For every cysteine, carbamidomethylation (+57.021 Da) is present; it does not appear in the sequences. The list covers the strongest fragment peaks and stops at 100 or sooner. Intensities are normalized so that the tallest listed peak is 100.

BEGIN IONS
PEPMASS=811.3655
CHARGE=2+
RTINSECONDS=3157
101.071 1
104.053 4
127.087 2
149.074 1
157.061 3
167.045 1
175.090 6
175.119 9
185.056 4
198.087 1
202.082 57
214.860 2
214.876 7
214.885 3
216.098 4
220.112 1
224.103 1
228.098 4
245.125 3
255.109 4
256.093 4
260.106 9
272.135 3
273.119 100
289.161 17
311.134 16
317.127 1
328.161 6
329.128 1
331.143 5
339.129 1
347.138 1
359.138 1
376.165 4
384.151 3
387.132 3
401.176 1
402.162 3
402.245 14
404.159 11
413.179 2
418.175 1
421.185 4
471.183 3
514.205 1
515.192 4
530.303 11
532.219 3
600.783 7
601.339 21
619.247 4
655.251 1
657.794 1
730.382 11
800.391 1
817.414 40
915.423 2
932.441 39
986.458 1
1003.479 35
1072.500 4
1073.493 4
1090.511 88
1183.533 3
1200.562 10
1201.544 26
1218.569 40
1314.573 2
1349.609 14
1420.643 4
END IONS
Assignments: y1 at 175.12; y2 at 289.16; y3 at 402.25; y4 at 530.30; y5 at 601.34; y6 at 730.38; y7 at 817.41; y8 at 932.44; y9 at 1003.48; y10 at 1090.51; y11 at 1218.57; y12 at 1349.61; y13 at 1420.64; b2 at 202.08; b3 at 273.12; b4 at 404.16; b5 at 532.22; b6 at 619.25; y2-NH3 at 272.14; y7-NH3 at 800.39; y8-NH3 at 915.42; y9-NH3 at 986.46; y10-H2O at 1072.50; y10-NH3 at 1073.49; y11-H2O at 1200.56; y11-NH3 at 1201.54; y11-H2O++ at 600.78; b2-NH3 at 185.06; b3-H2O at 255.11; b3-NH3 at 256.09; b4-NH3 at 387.13; b5-H2O at 514.21; b5-NH3 at 515.19; a3 at 245.13; a4 at 376.17; int QS-H2O at 198.09; int QS at 216.10; int MQ at 260.11; int NAM at 317.13; int MQS-H2O at 329.13; int AMQ at 331.14; int MQS at 347.14; int QSAD at 402.16; int AMQS at 418.18; imm(Q) at 101.07; imm(M) at 104.05
Sequences that fit: {"SNAMQSADSEAQINR": "99%"}
Modifications: none
Elemental formula: C62H104N22O27S
Bonds covered: 13 of 14
Order not shown by the fragments: S1-N2

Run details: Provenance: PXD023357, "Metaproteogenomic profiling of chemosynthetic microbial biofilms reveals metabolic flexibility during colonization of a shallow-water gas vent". Metaproteogenomic study of filamentous chemosynthetic microbial biofilms at a shallow-water CO2/H2S gas vent, comparing a young biofilm (grown 4 days on glass slides) with an established filament community on rocks. One sample of each stage was analysed by label-free metaproteomics, with metagenomes used for protein identification. Sample details: organism: microbial mat metagenome (Epsilon- and Gammaproteobacteria); material: filamentous microbial biofilm; setting: shallow-water marine gas vent, about 3 m depth; extract: total protein, Laemmli buffer and urea, in-gel trypsin digest; method: label-free nanoLC-MS/MS, C18, Q Exactive HF, data-dependent acquisition. For digestion, trypsin was used.